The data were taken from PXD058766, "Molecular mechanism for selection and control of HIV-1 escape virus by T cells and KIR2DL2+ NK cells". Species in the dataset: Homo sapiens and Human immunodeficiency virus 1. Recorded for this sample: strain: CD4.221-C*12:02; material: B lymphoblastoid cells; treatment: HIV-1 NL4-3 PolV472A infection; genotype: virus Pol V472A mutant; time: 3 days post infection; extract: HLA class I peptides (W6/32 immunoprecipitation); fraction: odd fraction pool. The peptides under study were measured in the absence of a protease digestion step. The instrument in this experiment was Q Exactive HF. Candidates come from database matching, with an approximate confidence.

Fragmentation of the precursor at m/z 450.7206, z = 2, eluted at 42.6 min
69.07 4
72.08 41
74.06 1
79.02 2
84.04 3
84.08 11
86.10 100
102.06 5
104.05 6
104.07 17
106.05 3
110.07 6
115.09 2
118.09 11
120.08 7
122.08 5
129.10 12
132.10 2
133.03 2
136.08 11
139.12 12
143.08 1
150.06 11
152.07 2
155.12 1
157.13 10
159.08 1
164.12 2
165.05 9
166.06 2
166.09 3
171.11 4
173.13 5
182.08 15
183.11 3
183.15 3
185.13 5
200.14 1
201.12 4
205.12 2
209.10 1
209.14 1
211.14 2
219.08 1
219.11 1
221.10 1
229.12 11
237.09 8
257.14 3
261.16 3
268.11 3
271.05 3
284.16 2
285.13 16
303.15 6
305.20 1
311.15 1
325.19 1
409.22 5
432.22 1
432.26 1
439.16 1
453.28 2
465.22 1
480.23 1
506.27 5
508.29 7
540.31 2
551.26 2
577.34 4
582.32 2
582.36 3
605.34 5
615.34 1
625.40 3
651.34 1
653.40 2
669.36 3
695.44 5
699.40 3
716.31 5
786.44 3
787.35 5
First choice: IAKYGMSM
How sure: 0.90
Modified residues: none
Chemical formula: C39H65N9O11S2
Mass error: +2.4 ppm
Cleavages seen: 4 of 7
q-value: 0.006
Source protein: Hydroxysteroid dehydrogenase-like protein 2 (HSDL2, Q6YN16)
Residues: 170-177
Neutral mass: 899.427 Da
Order not shown by the fragments: K3-M6
Annotated peaks: immonium K-NH3 84.08 | immonium L/I 86.10 | immonium M 104.05 | immonium Y 136.08 | y1 150.06 | a2 157.13 | b2 185.13 | y2-H2O 219.08 | y2 237.09 | internal-YGMS 439.16 | internal-KYGM 480.23 | y6 716.31 | y7 787.35
Looks chimeric with: LSKGPGLEV (2+, m/z 450.26): y1 118.09 | b2 201.12 | b6 540.31 | b7 653.40 | y7 699.40 | y8 786.44